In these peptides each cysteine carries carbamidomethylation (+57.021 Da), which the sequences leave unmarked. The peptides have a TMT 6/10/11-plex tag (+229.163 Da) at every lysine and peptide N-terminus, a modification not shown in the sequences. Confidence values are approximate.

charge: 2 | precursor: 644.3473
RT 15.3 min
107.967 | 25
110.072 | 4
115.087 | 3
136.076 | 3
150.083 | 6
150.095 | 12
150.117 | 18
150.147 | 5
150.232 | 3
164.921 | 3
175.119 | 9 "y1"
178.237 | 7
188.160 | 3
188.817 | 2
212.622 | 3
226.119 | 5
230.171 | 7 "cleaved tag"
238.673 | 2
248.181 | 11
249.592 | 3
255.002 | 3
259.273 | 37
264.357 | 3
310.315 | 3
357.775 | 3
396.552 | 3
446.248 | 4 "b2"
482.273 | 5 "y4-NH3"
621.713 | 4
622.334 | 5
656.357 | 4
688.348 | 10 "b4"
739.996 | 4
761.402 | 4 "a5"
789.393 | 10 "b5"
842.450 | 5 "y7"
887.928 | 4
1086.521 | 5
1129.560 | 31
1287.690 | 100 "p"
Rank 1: SEQNTPQVR [probable]
Formula: C50[13C]4H91N16[15N]O19
Calculated monoisotopic mass: 1286.6782 Da
Bonds covered: 4 of 8
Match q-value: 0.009
Precursor neutral mass: 1286.680 Da
Residues whose order the peaks leave open: S1-E2, Q3-N4, P6-V8

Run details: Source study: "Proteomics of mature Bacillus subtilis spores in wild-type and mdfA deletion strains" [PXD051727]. The material is from Bacillus subtilis PY79. Sample details: strain: PY79; material: mature spores; extract: high pH reversed-phase peptide fraction; fraction: 8. The protease used was trypsin. Measurements were performed with Orbitrap Fusion as the instrument.